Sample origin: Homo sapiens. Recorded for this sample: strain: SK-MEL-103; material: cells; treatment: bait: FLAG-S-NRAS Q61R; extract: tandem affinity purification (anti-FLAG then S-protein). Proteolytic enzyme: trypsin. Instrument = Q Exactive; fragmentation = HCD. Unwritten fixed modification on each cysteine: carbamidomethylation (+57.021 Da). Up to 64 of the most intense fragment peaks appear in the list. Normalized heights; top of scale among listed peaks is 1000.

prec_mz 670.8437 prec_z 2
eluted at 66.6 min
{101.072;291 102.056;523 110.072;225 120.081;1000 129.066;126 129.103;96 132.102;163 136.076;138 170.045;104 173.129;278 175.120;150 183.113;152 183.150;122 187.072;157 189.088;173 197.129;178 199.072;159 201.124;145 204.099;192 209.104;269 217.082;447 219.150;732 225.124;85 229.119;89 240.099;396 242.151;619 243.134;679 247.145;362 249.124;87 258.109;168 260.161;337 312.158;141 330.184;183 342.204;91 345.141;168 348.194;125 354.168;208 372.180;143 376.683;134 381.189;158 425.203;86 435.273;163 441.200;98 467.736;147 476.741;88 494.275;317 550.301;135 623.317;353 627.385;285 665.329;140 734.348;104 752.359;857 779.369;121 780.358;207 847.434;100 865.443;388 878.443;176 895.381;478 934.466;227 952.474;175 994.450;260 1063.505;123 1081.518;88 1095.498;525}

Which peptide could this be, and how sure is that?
{"HATALEELSEQL": "99%"}

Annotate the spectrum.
{"y1": 132.102, "y2": 260.161, "b2": 209.104, "b4": 381.189, "b5": 494.275, "b6": 623.317, "b6(2+)": 312.158, "b7": 752.359, "b7(2+)": 376.683, "b8": 865.443, "b9": 952.474, "b9(2+)": 476.741, "b10": 1081.518, "y2-H2O": 242.151, "y2-NH3": 243.134, "y3-NH3": 372.180, "b7-H2O": 734.348, "b8-H2O": 847.434, "b9-H2O": 934.466, "b9-H2O(2+)": 467.736, "b10-H2O": 1063.505, "SEQ internal": 345.141, "imm(Q)": 101.072, "imm(E)": 102.056, "imm(H)": 110.072}